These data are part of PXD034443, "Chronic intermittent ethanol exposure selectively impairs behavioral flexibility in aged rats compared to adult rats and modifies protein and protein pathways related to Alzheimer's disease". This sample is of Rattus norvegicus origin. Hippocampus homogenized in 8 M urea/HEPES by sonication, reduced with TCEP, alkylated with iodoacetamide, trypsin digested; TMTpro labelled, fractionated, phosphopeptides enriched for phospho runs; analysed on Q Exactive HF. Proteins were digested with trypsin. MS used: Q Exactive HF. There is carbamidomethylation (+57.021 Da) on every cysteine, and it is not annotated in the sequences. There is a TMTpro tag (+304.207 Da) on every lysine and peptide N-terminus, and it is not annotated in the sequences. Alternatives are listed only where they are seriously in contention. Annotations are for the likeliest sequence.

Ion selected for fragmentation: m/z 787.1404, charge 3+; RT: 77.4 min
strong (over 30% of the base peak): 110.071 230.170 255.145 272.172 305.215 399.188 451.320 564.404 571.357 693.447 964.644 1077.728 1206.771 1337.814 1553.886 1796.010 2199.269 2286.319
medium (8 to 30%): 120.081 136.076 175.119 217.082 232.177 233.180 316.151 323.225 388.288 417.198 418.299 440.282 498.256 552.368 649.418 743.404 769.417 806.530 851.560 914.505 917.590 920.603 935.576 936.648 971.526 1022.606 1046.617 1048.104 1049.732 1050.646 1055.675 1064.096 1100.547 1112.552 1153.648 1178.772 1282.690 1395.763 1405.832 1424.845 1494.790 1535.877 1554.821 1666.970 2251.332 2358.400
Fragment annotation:
int SE: 217.082
cleaved tag: 305.215
y1+: 451.320
y2+: 564.404
y3+: 693.447
y4+: 806.530
b2+: 851.560
y5+: 935.576
a3+: 936.648
b3+: 964.644
y6+: 1022.606
a4+: 1049.732
b4+: 1077.728
y7+: 1153.648
a5+: 1178.772
b5+: 1206.771
y8+: 1282.690
b6+: 1337.814
y9+: 1395.763
b7+: 1424.845
b8-H2O+: 1535.877
b8+: 1553.886
b9+: 1666.970
b10+: 1796.010
Assignment: KNLIEMSELEIK
Chance of being right: 0.99
Runners-up: none
PTMs: only the fixed ones | Chemical formula: C87[13C]21H186N18[15N]6O30S | Theoretical neutral mass: 2358.4014 Da | Mass error: -0.9 ppm | Share of listed intensity explained: 47% | Backbone bonds with an ion: 10 of 11 | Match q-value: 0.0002